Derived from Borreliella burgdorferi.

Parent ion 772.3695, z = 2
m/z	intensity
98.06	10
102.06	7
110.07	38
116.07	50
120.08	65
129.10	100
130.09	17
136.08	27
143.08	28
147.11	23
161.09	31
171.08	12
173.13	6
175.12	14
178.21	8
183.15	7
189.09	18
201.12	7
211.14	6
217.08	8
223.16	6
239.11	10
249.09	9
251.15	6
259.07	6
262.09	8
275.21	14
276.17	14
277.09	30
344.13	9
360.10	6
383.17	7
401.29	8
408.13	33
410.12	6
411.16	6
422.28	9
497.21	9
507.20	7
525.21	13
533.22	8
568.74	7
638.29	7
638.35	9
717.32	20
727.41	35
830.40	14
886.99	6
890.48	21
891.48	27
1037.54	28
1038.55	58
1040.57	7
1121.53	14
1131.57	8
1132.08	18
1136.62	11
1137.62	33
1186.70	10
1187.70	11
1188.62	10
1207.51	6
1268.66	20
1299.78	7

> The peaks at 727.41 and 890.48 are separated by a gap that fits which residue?
Gap of 163.07 observed, consistent with residue mass 163.06 for tyrosine (Y).

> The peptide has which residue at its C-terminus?
Arginine, R.

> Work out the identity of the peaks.
102.06 (Imm-E); 120.08 (Imm-F); 136.08 (Imm-Y); 175.12 (y(1)); 249.09 (a(2)); 259.07 (b(2)-H2O); 277.09 (b(2)); 344.13 (b(3)-CH4SO); 401.29 (y(3)); 408.13 (b(3)); 507.20 (b(4)); 727.41 (y(6)); 890.48 (y(7)); 1037.54 (y(8)); 1136.62 (y(9))

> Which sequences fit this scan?
M[+15.9949]EMVFYPNDLLR - 98%

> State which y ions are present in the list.
y1, y3, y6, y7, y8 and y9.

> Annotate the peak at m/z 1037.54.
The signal at m/z 1037.54 corresponds to y(8), namely the last 8 residues (FYPNDLLR), charge 1+.

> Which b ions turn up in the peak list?
b2, b3 and b4.